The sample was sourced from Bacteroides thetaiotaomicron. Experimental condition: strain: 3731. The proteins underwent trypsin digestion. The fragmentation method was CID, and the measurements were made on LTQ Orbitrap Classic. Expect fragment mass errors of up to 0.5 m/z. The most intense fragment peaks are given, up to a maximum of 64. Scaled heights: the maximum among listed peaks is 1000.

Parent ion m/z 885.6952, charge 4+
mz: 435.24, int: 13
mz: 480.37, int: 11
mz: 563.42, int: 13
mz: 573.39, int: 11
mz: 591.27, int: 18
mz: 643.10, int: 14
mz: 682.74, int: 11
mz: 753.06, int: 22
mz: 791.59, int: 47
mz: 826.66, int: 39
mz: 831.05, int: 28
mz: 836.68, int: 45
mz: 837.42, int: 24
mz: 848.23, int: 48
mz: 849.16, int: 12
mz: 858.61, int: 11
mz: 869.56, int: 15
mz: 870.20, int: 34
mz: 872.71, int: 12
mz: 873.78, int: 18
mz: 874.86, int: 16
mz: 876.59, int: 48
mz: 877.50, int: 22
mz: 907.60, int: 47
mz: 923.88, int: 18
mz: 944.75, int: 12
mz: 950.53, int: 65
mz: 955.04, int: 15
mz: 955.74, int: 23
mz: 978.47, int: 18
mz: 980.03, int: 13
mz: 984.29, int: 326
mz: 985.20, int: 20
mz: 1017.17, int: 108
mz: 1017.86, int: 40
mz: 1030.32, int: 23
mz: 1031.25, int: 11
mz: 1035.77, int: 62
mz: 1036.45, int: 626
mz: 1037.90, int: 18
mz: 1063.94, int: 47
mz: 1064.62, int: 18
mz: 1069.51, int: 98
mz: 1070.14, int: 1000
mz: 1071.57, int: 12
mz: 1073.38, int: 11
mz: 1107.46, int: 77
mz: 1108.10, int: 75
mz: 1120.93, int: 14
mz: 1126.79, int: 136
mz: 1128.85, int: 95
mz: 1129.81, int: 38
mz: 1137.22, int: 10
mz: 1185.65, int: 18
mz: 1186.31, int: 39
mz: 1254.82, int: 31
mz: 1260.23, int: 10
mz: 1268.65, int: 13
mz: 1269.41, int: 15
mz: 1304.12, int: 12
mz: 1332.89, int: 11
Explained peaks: 876.59 = y(8), 791.59 = y(14)++, 848.23 = y(15)++, 1036.45 = y(18)++, 1128.85 = y(20)++, 836.68 = y(22)+++, 984.29 = y(26)+++, 1017.17 = y(27)+++, 1069.51 = y(29)+++, 1107.46 = y(30)+++, 877.50 = y(8) iso1
Assignment: YGITGVTEIVHNPSYDVLFAEETKPGLEGFEK - very high
Chemical formula: C162H243N37O52; Theoretical neutral mass: 3538.7508 Da; Precursor error: +0.3 ppm; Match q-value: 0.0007; From protein: Phosphoenolpyruvate carboxykinase (ATP) (pckA, Q8A414); Organism: Bacteroides thetaiotaomicron; Observed mass: 3538.752 Da; Order not shown by the fragments: Y1-G2, T4-G5, T7-V10, H11-N12, P13-S14, Y15-V17, F19-K24, P25-K32